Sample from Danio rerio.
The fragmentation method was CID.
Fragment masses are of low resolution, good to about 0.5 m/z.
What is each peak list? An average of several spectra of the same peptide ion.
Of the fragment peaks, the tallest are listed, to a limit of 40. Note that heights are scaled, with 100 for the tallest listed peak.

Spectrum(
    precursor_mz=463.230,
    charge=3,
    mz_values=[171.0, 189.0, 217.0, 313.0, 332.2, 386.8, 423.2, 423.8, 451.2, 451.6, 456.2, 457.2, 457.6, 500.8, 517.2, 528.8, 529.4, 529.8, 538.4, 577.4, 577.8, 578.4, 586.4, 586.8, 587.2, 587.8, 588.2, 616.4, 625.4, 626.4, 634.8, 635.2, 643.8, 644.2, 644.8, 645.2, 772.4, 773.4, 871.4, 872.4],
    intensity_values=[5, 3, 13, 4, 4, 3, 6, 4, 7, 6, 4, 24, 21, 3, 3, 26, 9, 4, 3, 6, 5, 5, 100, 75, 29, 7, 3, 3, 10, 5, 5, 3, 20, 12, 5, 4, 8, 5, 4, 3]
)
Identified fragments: 189.0 is a2, 217.0 is b2, 332.2 is b3, 386.8 is y6^2, 423.2 is y3, 457.2 is prec-H2O^3, 517.2 is b5, 528.8 is y9^2, 538.4 is y4, 586.4 is y10^2, 616.4 is b6, 625.4 is y5, 626.4 is y5 iso1, 643.8 is y11^2, 772.4 is y6, 773.4 is y6 iso1, 871.4 is y7
Sequence: TDDGKVFSDYLK
Confidence in the match: 0.99
Formula: C62H94N14O22
Theoretical neutral mass: 1386.6667 Da
Matched intensity: 51%
Order taken from the database: G4-K5, Y10-K12